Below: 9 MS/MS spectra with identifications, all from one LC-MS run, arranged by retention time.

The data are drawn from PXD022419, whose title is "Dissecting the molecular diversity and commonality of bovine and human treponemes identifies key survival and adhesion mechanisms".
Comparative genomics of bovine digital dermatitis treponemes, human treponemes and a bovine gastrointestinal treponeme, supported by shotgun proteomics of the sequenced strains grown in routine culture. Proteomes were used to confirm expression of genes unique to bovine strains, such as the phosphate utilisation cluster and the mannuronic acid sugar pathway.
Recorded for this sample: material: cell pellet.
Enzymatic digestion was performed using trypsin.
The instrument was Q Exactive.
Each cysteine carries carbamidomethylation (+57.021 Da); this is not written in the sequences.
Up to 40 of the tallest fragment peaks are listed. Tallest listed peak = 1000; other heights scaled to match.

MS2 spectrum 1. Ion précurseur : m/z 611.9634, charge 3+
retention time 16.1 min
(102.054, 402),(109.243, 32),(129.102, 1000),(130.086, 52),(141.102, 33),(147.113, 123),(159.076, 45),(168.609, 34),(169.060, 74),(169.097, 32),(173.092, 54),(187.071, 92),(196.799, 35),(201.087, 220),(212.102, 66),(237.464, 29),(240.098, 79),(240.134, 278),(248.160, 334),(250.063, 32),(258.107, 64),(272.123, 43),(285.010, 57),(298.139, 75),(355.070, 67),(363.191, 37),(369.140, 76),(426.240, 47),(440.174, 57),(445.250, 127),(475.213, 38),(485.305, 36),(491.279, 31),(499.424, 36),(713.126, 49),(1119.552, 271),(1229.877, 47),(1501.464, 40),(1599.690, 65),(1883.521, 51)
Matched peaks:
147.113 y1 +K
248.160 y2 +T
363.191 y3 +D
491.279 y4 +K
1119.552 y10
187.071 b2 +EG
258.107 b3 +A
129.102 y1-H2O
130.086 y1-NH3
173.092 y3-H2O 2+
169.060 b2-H2O
240.098 b3-H2O
369.140 b4-H2O
440.174 b5-H2O
102.054 a1
159.076 a2
141.102 PA-CO internal
169.097 PA internal
201.087 AE internal
272.123 AEA internal
298.139 PAE internal
Peptide call: EGAEAEKPAETTEKDTK [0.90]
Formula: C75H124N20O33; Theoretical neutral mass: 1832.8640 Da; Explained intensity: 73%; Measured neutral mass: 1832.868 Da

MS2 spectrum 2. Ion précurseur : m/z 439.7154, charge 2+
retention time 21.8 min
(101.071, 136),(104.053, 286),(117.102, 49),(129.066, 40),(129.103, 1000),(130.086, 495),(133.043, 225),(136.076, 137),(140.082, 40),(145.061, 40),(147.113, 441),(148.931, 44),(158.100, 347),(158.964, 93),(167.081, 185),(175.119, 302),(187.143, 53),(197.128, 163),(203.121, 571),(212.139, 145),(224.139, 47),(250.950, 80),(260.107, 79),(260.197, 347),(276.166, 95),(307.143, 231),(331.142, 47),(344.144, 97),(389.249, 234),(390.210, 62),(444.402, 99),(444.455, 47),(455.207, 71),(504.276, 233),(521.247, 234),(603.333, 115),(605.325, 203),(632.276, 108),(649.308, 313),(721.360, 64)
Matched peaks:
175.119 y1 +R
276.166 y2 +T
389.249 y3 +I
504.276 y4 +D
605.325 y5 +T
145.061 a2
Peptide call: DGTTDITR [0.90]
Formula: C34H59N11O16; Theoretical neutral mass: 877.4141 Da; Explained intensity: 15%; Measured neutral mass: 877.416 Da

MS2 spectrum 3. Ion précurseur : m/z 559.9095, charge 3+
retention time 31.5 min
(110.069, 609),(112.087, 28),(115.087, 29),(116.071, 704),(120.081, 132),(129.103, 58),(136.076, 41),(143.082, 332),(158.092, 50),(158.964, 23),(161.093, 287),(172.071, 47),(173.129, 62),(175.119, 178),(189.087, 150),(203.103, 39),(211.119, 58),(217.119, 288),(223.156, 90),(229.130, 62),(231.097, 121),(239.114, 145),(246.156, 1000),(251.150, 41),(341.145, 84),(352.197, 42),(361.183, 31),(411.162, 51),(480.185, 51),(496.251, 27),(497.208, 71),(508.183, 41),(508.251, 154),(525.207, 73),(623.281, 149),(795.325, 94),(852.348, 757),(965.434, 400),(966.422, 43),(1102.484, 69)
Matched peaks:
175.119 y1 +R
246.156 y2 +A
361.183 y3 +D
508.251 y4 +F
623.281 y5 +D
795.325 y7 +GD
852.348 y8 +G
965.434 y9 +L
1102.484 y10 +H
189.087 b2 +ST
158.092 y1-NH3
229.130 y2-NH3
161.093 a2
172.071 NG internal
211.119 TH-CO internal
223.156 HL-CO internal
239.114 TH internal
251.150 HL internal
352.197 THL internal
411.162 GDTH internal
110.069 imm(H)
112.087 imm(R-NH3)
120.081 imm(F)
Peptide call: STNGDTHLGGDDFDAR [0.99]
Formula: C67H100N22O29; Theoretical neutral mass: 1676.7027 Da; Explained intensity: 69%; Measured neutral mass: 1676.707 Da

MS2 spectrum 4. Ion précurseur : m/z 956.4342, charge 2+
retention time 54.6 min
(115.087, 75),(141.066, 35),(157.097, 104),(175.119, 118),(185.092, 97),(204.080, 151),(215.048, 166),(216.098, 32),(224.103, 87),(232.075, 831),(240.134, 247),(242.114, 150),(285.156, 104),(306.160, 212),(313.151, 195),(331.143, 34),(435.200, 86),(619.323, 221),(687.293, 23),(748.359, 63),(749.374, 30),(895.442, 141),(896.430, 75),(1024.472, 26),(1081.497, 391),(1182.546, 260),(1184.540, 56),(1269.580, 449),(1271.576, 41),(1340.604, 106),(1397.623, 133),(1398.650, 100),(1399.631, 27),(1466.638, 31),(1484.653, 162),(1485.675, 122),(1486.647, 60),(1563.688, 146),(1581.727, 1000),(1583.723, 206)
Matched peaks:
175.119 y1 +R
306.160 y2 +M
435.200 y3 +E
619.323 y5 +AL
748.359 y6 +E
895.442 y7 +F
1024.472 y8 +E
1081.497 y9 +G
1182.546 y10 +T
1269.580 y11 +S
1340.604 y12 +A
1397.623 y13 +G
1484.653 y14 +S
1581.727 y15 +P
232.075 b2 +AC
331.143 b3 +V
1466.638 y14-H2O
1563.688 y15-H2O
204.080 a2
157.097 PS-CO internal
185.092 PS internal
216.098 SGA internal
224.103 PSG-H2O internal
242.114 PSG internal
313.151 PSGA internal
Peptide call: ACVPSGASTGEFEALEMR [0.99]
Formula: C79H126N22O29S2; Theoretical neutral mass: 1910.8502 Da; Explained intensity: 79%; Measured neutral mass: 1910.854 Da

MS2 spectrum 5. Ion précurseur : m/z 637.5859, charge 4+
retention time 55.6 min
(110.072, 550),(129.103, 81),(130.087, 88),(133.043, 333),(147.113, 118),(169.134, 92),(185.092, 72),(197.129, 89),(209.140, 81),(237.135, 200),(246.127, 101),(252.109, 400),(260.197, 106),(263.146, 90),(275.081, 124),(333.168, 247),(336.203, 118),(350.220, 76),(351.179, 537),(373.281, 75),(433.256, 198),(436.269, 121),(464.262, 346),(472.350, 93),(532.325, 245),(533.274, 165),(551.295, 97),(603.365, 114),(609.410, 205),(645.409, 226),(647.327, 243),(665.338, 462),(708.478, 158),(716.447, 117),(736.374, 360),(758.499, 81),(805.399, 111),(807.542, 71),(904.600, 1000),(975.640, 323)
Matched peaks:
147.113 y1 +K
260.197 y2 +L
373.281 y3 +I
472.350 y4 +V
609.410 y5 +H
708.478 y6 +V
807.542 y7 +V
904.600 y8 +P
975.640 y9 +A
252.109 b2 +HN
351.179 b3 +V
464.262 b4 +I
551.295 b5 +S
665.338 b6 +N
736.374 b7 +A
129.103 y1-H2O
130.087 y1-NH3
647.327 b6-H2O
805.399 b8-H2O
436.269 a4
169.134 PV-CO internal
197.129 PV internal
209.140 VH-CO internal
237.135 VH internal
275.081 NC internal
336.203 VVH internal
350.220 HVI internal
433.256 PVVH internal
532.325 PVVHV internal
645.409 PVVHVI internal
110.072 imm(H)
133.043 imm(C(cam))
Peptide call: HNVISNASCTTNCLAPVVHVILK [0.99]
Formula: C109H183N33O33S2; Theoretical neutral mass: 2546.3097 Da; Explained intensity: 88%; Measured neutral mass: 2546.314 Da

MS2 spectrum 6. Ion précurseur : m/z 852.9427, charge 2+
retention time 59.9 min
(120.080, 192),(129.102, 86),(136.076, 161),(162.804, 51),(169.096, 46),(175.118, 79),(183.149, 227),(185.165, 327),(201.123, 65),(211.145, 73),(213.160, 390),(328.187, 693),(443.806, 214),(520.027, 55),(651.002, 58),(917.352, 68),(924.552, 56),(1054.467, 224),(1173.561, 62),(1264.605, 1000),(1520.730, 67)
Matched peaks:
175.118 y1 +R
1054.467 y9
1264.605 y11 +PI
213.160 b2 +IV
328.187 b3 +D
185.165 a2
183.149 IP-CO internal
201.123 IS internal
211.145 IP internal
120.080 imm(F)
Peptide call: IVDIPISNCINSGFR [0.90]
Formula: C74H121N21O23S; Theoretical neutral mass: 1703.8665 Da; Explained intensity: 78%; Measured neutral mass: 1703.871 Da

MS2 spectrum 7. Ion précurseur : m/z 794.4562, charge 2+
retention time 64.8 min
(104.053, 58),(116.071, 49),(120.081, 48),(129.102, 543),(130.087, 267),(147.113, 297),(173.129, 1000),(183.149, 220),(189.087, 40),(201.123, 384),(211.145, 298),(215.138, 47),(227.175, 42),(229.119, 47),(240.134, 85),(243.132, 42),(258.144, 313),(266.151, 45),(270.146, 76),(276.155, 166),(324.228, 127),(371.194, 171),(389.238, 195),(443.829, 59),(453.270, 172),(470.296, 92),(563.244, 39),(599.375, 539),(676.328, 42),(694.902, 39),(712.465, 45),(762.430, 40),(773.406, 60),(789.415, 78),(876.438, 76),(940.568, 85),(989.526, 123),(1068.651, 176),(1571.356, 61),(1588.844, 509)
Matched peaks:
147.113 y1 +K
276.155 y2 +E
389.238 y3 +L
599.375 y5 +PL
712.465 y6 +L
940.568 y8 +DL
1068.651 y9 +K
201.123 b2 +SI
876.438 b8
989.526 b9 +L
129.102 y1-H2O
130.087 y1-NH3
258.144 y2-H2O
270.146 b3-H2O
371.194 b4-H2O
173.129 a2
183.149 LP-CO internal
189.087 ST internal
211.145 LP internal
215.138 LE-CO internal
227.175 LL internal
229.119 DL internal
243.132 LE internal
324.228 LLP internal
453.270 PLLE internal
470.296 KDLL internal
104.053 imm(M)
Peptide call: SISTMKDLLPLLEK [0.99]
Formula: C71H126N16O22S; Theoretical neutral mass: 1586.8953 Da; Explained intensity: 83%; Measured neutral mass: 1586.898 Da

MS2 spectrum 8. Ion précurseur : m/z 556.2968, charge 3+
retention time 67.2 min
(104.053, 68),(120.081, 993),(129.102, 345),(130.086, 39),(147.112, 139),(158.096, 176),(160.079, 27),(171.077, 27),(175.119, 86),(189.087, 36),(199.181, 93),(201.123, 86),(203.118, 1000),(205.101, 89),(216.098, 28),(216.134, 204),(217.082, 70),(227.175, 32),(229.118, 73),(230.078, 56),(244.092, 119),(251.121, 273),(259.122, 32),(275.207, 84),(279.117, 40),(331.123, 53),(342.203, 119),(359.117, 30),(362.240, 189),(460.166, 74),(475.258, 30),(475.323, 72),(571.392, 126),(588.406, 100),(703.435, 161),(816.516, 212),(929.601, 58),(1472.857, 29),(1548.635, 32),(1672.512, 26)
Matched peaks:
147.112 y1 +K
275.207 y2 +K
362.240 y3 +S
475.323 y4 +L
588.406 y5 +L
703.435 y6 +D
816.516 y7 +L
929.601 y8 +L
279.117 b2 +FM
129.102 y1-H2O
130.086 y1-NH3
251.121 a2
189.087 TD-CO internal
199.181 LL-CO internal
201.123 LS internal
216.098 NE-CO internal
216.134 SK internal
217.082 TD internal
227.175 LL internal
229.118 LD internal
230.078 DN internal
244.092 NE internal
331.123 TDN internal
342.203 LLD internal
359.117 DNE internal
460.166 TDNE internal
104.053 imm(M)
120.081 imm(F)
Peptide call: FMTDNELLDLLSKK [0.99]
Formula: C74H123N17O24S; Theoretical neutral mass: 1665.8648 Da; Explained intensity: 70%; Measured neutral mass: 1665.869 Da

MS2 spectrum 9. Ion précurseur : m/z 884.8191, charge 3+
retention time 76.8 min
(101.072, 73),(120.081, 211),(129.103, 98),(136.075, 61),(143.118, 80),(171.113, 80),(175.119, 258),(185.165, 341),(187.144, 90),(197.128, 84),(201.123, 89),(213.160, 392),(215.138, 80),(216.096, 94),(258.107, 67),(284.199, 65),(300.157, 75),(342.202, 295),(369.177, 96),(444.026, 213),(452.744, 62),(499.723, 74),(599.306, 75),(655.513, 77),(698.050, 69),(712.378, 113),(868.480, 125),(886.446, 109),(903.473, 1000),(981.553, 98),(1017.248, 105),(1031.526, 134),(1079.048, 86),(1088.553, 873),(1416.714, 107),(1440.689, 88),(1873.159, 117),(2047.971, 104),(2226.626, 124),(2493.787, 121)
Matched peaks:
175.119 y1 +R
903.473 y8
1031.526 y9 +Q
1088.553 y10 +G
1416.714 y13 +QSI
213.160 b2 +IV
342.202 b3 +E
712.378 b7
868.480 b9 +VG
981.553 b10 +I
886.446 y8-NH3
185.165 a2
143.118 IG-CO internal
171.113 IG internal
187.144 LT-CO internal
197.128 LT-H2O internal
201.123 SI internal
215.138 LT internal
216.096 QS internal
258.107 GEA internal
284.199 GII internal
300.157 EIG internal
101.072 imm(Q)
Peptide call: IVEIGEAVGIIAAQSIGQPGTQLTMR [0.90]
Formula: C115H198N32O37S; Theoretical neutral mass: 2651.4316 Da; Explained intensity: 73%; Measured neutral mass: 2651.435 Da